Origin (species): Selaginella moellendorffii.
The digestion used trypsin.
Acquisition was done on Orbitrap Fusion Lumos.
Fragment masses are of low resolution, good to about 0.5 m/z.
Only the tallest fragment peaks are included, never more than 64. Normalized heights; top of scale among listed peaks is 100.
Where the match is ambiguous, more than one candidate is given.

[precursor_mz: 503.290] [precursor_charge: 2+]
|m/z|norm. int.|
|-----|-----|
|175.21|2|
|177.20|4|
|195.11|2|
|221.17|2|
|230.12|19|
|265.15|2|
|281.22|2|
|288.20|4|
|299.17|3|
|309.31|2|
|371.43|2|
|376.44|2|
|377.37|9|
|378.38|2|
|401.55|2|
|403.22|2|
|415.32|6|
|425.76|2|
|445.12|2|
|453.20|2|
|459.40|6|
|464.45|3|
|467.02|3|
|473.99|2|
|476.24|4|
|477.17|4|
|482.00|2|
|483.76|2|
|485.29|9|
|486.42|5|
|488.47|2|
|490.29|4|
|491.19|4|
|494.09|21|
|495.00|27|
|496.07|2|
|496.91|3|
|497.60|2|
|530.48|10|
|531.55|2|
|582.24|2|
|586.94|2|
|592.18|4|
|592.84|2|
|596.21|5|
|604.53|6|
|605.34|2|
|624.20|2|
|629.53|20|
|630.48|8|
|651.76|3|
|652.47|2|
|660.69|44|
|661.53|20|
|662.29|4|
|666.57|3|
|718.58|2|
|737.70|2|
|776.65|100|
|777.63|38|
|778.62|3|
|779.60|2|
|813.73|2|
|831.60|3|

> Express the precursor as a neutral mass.
It comes to 1004.565 Da, via (m/z − 1.00728) × 2.

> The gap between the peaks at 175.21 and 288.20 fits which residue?
The peaks are 112.99 apart, matching leucine or isoleucine (L/I) with residue mass 113.08.

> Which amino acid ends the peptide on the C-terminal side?
That is arginine (R).

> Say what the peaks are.
776.65 -> y6; 777.63 -> y6 13C; 494.09 -> precursor-H2O^2+; 629.53 -> y5; 230.12 -> b2; 530.48 -> y4; 377.37 -> b3; 630.48 -> y5 13C; 459.40 -> b4-NH3; 476.24 -> b4; 288.20 -> y2; 831.60 -> b7; 531.55 -> y4 13C; 378.38 -> b3 13C; 718.58 -> b6; 401.55 -> y3; 175.21 -> y1

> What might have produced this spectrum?
* TQFVELLR (prob. 99%)

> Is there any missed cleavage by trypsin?
It has none.

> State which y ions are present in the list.
y1, y2, y3, y4, y5 and y6.